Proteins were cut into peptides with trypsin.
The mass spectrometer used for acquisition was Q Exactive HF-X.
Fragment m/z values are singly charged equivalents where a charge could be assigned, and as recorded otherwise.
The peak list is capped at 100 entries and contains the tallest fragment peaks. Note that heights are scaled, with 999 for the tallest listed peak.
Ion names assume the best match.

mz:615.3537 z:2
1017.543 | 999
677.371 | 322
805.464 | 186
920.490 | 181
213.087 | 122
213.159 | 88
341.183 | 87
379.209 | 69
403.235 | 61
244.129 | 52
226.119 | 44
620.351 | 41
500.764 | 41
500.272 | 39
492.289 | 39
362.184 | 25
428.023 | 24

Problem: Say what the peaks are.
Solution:
379.209  y3
492.289  y4
620.351  y5
677.371  y6
805.464  y7
403.235  y7^2
920.490  y8
1017.543  y9
213.159  b2
362.184  y3-NH3
500.272  y9-H2O^2
500.764  y9-NH3^2
213.087  int(PD)
244.129  int(DK)
341.183  int(PDK)

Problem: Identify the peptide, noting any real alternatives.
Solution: LVPDKGQLGFR (0.99)

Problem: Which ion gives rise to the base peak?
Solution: The signal at m/z 1017.543 is annotated y9: the last 9 residues (PDKGQLGFR), charge 1+.

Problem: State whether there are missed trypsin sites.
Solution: Yes, 1; the enzyme did not cut after K5.

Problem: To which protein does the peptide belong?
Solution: Photosystem I P700 chlorophyll a apoprotein A1 (psaA, P17154, Picosynechococcus sp.), residues 549 to 559.

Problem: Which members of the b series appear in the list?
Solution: b2.